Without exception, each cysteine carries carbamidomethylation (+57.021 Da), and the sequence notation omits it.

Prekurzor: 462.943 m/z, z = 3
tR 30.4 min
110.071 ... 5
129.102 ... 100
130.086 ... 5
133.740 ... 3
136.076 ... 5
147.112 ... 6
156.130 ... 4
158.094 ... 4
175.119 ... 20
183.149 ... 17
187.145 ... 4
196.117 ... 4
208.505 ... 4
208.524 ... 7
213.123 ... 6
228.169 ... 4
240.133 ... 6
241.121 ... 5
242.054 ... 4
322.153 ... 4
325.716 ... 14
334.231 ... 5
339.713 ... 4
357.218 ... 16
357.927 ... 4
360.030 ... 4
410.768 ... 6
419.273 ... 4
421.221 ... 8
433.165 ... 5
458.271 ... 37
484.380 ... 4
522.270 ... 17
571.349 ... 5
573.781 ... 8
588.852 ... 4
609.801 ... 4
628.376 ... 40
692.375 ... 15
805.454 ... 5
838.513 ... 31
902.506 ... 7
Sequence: KEVKPLGLTVM[Oxidation]R (confident)
Modified residues: oxidation on M11
Monoisotopic mass: 1385.8065 Da
Intensity explained: 47%
Bonds covered: 8 of 11
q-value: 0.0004
Organism: Homo sapiens
Precursor neutral mass: 1385.807 Da
Identified fragments: 628.376 y6-CH4SO, 458.271 y4-CH4SO, 838.513 y8-CH4SO, 175.119 y1, 522.270 y4, 357.218 b3, 692.375 y6, 421.221 y3, 902.506 y8, 240.133 b2-H2O, 805.454 y7, 241.121 b2-NH3, 322.153 y2, 158.094 y1-NH3, 339.713 b6-NH3²⁺

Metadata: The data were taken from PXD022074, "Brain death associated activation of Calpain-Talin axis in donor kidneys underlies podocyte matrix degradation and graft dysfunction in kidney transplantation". Species: Homo sapiens. The sample: run type: fraction series; material: kidney cortex biopsy, pooled; fraction: gel slice 16. Digest: trypsin. The spectra were recorded on Q Exactive HF.